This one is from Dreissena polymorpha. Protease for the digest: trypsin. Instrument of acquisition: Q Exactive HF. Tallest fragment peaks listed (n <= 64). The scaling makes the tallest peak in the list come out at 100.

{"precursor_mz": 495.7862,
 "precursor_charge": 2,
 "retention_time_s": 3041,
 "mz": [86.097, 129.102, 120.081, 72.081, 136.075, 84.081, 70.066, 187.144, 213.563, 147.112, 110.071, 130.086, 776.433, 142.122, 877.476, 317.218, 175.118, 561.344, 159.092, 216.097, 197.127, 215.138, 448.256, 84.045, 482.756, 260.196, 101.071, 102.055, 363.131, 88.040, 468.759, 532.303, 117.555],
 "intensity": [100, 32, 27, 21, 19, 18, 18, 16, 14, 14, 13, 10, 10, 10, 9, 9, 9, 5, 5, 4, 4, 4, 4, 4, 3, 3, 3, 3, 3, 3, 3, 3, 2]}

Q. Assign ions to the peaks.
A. 84.045 [immonium Q-NH3], 84.081 [immonium K-NH3], 86.097 [immonium L/I], 101.071 [immonium Q], 129.102 [y1-H2O], 130.086 [y1-NH3], 147.112 [y1], 187.144 [a2], 197.127 [b2-H2O], 215.138 [b2], 216.097 [internal-SQ], 260.196 [y2], 317.218 [y3], 448.256 [y4], 561.344 [y5], 776.433 [y7], 877.476 [y8]

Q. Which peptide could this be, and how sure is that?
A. ITSQLMGLK 99%

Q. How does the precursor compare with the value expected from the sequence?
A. Since the calculated m/z is 495.7863, the error works out to -0.1 ppm.

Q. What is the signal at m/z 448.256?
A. Ion y4 is the peak at m/z 448.256: the last 4 residues (MGLK), charge 1+.